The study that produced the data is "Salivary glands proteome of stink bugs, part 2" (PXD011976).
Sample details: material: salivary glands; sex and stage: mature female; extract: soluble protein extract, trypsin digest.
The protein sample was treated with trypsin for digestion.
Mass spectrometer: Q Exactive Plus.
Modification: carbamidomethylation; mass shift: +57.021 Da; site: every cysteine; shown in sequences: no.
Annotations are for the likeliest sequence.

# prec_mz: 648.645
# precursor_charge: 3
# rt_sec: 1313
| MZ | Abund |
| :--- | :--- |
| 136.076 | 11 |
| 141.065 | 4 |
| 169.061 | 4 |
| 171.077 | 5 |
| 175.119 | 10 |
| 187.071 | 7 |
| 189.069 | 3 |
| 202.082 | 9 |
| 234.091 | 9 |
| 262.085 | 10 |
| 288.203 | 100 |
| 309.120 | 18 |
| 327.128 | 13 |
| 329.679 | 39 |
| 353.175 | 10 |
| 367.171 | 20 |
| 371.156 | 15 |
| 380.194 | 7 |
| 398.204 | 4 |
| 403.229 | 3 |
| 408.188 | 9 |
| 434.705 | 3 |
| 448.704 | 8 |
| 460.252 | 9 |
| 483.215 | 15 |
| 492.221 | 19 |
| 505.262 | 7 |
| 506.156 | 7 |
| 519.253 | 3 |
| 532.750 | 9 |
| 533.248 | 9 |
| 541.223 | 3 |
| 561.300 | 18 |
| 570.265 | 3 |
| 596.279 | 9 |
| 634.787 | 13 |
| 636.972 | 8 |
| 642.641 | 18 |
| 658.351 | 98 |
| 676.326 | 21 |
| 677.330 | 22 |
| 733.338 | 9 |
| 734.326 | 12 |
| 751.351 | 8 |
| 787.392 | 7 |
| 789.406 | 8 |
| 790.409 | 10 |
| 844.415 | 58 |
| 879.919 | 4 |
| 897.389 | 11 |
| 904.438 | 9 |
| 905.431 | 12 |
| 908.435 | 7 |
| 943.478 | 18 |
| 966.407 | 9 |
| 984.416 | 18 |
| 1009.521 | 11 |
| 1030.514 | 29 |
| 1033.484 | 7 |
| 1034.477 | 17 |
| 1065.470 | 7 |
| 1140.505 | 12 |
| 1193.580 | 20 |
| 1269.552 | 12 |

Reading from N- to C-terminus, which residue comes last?
Arginine, R.

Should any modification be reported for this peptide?
No modification to report.

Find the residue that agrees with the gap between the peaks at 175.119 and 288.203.
The gap comes to 113.084. The residue that fits is leucine or isoleucine (L/I), residue mass 113.084.

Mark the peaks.
y1 +R (175.119), y2 +L (288.203), y3 +D (403.229), y4 +G (460.252), y5 +T (561.300), y6 +P (658.351), y6 2+ (329.679), y7 +E (787.392), y8 +G (844.415), y9 +V (943.478), y10 +S (1030.514), y11 +Y (1193.580), y17 2+ (879.919), y18 2+ +G (908.435), b8 (751.351), b2-NH3 (169.061), b4-NH3 (327.128), b7-H2O (596.279), b8-H2O (733.338), b8-NH3 (734.326), b8-H2O 2+ (367.171), b9-NH3 (897.389), b9-H2O 2+ (448.704), b10-NH3 (984.416), b10-H2O 2+ (492.221), b12-NH3 (1140.505), b12-H2O 2+ (570.265), b13-NH3 (1269.552), b13-H2O 2+ (634.787), parent-H2O 3+ (642.641), int. GE (187.071), int. PTGD (371.156), imm. Y (136.076)

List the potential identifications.
QGGTVNGHYSVGEPTGDLR
Conf.: 99%

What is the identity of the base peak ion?
The m/z 288.203 peak is y2, meaning the last 2 residues (LR), charge 1+.